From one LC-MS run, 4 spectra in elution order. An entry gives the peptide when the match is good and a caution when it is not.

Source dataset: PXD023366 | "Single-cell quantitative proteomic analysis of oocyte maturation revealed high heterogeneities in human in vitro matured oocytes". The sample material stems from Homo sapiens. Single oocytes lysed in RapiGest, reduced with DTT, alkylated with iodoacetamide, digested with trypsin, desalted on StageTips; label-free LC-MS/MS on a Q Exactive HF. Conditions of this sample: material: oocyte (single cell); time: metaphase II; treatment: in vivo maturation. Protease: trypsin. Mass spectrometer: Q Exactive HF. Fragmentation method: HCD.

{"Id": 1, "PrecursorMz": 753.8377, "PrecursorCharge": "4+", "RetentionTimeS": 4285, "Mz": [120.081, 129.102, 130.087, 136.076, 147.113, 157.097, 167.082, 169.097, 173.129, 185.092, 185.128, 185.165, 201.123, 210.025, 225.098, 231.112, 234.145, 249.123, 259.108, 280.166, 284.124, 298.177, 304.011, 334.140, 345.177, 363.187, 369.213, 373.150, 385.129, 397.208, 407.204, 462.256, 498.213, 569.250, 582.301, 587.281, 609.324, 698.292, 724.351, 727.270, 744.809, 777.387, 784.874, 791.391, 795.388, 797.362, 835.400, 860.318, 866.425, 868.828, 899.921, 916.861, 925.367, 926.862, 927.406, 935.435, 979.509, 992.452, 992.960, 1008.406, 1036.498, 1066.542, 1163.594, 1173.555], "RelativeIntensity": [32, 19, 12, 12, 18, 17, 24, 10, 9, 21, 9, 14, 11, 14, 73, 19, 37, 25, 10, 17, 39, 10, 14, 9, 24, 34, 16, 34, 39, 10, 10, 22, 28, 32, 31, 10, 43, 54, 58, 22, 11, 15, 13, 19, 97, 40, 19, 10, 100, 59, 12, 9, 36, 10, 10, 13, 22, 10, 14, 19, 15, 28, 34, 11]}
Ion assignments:
- y(1)+ +K, 147.113
- y(2)+ +S, 234.145
- y(3)+ +E, 363.187
- y(4)+ +V, 462.256
- y(5)+ +F, 609.324
- y(6)+ +D, 724.351
- y(7)+ +A, 795.388
- y(8)+ +A, 866.425
- y(9)+ +L, 979.509
- y(10)+ +S, 1066.542
- y(11)+ +P, 1163.594
- y(11)++, 582.301
- b(2)+ +SH, 225.098
- b(3)+ +C(+57.02), 385.129
- b(4)+ +I, 498.213
- b(5)+ +A, 569.250
- b(6)+ +E, 698.292
- b(7)+ +V, 797.362
- b(12)++, 727.270
- b(15)++ +PAD, 868.828
- b(16)++ +L, 925.367
- y(1)-H2O+, 129.102
- y(1)-NH3+, 130.087
- y(3)-H2O+, 345.177
- b(15)-NH3++, 860.318
- b(16)-NH3++, 916.861
- b(18)-H2O++, 1008.406
- internal PS-CO, 157.097
- internal PS-H2O, 167.082
- internal PA, 169.097
- internal SL-CO, 173.129
- internal PS, 185.092
- internal IA, 185.128
- internal SL, 201.123
- internal LPS-H2O, 280.166
- internal PAD, 284.124
- internal LPS, 298.177
- internal ADF, 334.140
- internal PSLA, 369.213
- internal PADL, 397.208
- Imm-F, 120.081
Leading candidate: SHC(+57.02)IAEVENDEM(+15.99)PADLPSLAADFVESK with a sodium ion in place of a proton (+21.982 Da); the site is not settled - 90%

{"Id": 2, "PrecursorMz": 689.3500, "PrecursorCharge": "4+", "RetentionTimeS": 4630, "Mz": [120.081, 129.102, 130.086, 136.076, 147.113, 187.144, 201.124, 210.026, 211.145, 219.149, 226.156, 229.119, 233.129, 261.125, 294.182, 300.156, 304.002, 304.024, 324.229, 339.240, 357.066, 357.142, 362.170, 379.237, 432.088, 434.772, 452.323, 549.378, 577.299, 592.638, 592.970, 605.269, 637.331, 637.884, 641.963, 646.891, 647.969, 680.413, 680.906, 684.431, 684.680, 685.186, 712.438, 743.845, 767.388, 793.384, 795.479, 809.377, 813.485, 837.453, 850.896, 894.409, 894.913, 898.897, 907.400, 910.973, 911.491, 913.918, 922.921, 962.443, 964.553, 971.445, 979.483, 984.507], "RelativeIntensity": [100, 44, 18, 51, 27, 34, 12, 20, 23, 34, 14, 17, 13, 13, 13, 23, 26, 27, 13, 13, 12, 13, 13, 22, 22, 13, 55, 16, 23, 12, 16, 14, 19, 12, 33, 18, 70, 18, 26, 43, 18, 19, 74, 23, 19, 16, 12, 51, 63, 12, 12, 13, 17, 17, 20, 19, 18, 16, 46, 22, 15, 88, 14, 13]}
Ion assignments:
- y(1)+ +K, 147.113
- y(2)+ +F, 294.182
- y(6)+, 637.331
- y(8)+ +GD, 809.377
- y(10)+ +AV, 979.483
- y(15)++, 743.845
- y(16)++ +V, 793.384
- y(17)++ +D, 850.896
- y(18)++ +S, 894.409
- y(19)++ +G, 922.921
- y(20)++ +P, 971.445
- b(2)+ +KP, 226.156
- b(3)+ +L, 339.240
- b(4)+ +L, 452.323
- b(5)+ +P, 549.378
- b(6)+ +Y, 712.438
- b(7)+ +T, 813.485
- y(1)-H2O+, 129.102
- y(1)-NH3+, 130.086
- y(10)-NH3+, 962.443
- y(19)-H2O++, 913.918
- b(7)-H2O+, 795.479
- internal PL, 211.145
- internal PY-CO, 233.129
- internal PY, 261.125
- internal PLL, 324.229
- internal PGSD, 357.142
- internal PYT, 362.170
- Imm-F, 120.081
- Imm-Y, 136.076
- y(18)++ M+1, 894.913
Leading candidate: KPLLPYTPGSDVAGVIEAVGDNASAFK and a potassium ion in place of a proton (+37.956 Da), position not fixed by the fragments - 90%

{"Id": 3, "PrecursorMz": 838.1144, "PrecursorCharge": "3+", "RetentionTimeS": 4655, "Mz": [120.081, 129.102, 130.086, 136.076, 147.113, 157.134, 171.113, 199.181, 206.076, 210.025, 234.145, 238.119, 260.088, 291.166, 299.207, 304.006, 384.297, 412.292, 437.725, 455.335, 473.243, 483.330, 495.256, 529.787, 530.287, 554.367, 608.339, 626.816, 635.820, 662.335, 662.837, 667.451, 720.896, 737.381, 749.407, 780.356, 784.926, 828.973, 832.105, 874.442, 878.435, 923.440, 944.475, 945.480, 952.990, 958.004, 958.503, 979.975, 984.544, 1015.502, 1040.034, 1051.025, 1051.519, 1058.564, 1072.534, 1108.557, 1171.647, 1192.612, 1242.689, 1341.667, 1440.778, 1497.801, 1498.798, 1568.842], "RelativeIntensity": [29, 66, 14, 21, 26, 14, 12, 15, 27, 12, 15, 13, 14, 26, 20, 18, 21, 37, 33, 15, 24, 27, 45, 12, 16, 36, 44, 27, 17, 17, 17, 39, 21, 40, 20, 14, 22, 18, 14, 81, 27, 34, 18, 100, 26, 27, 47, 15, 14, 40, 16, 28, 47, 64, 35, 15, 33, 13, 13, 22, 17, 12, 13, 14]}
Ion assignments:
- y(1)+ +K, 147.113
- y(8)+, 1058.564
- y(8)++, 529.787
- y(9)+ +I, 1171.647
- y(10)+ +A, 1242.689
- b(10)++, 635.820
- b(11)+ +A, 1341.667
- y(1)-H2O+, 129.102
- y(1)-NH3+, 130.086
- y(19)-NH3++, 1192.612
- b(10)-H2O++, 626.816
- b(11)-H2O++, 662.335
- b(11)-NH3++, 662.837
- parent-H2O+++, 832.105
- Imm-Y, 136.076
- y(8)++ M+1, 530.287
Leading candidate: Q(-17.03)EYLEVQRQLAIQRLQEQEK - 15%; else QEYLEVQ(-17.03)RQLAIQRLQEQEK - 10%; else QEYLEVQRQ(-17.03)LAIQRLQEQEK - 10%

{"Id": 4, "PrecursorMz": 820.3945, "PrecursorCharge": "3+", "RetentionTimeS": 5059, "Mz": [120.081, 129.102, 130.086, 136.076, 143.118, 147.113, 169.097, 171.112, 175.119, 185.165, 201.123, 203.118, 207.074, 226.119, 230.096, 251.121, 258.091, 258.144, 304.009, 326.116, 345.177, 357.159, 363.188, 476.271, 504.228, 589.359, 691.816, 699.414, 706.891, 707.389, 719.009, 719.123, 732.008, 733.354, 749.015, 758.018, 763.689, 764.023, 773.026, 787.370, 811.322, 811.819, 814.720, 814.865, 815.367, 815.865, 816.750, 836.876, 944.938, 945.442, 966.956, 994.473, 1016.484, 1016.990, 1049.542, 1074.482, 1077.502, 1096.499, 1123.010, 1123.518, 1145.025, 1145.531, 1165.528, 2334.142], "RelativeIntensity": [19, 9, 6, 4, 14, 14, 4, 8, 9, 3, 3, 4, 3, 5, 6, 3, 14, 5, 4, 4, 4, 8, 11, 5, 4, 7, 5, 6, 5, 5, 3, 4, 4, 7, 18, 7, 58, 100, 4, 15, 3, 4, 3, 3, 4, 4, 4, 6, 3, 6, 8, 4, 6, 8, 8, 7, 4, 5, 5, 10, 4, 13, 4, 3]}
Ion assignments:
- y(1)+ +R, 175.119
- y(13)++, 836.876
- y(15)++ +FI, 966.956
- y(16)++ +V, 1016.484
- y(17)++ +C(+57.02), 1096.499
- y(18)++ +P, 1145.025
- y(18)+++, 763.689
- y(19)+++ +A, 787.370
- b(2)+ +VA, 171.112
- b(10)+, 1145.531
- a(2)+, 143.118
- parent-NH3+++, 814.720
- Imm-F, 120.081
- Imm-Y, 136.076
- y(18)+++ M+1, 764.023
- y(16)++ M+1, 1016.990
Leading candidate: VAPC(+57.02)VFIPC(+57.02)TQVPLEVYLC(+57.02)R, carrying a calcium ion in place of two protons (+37.947 Da) at an undetermined site - 40%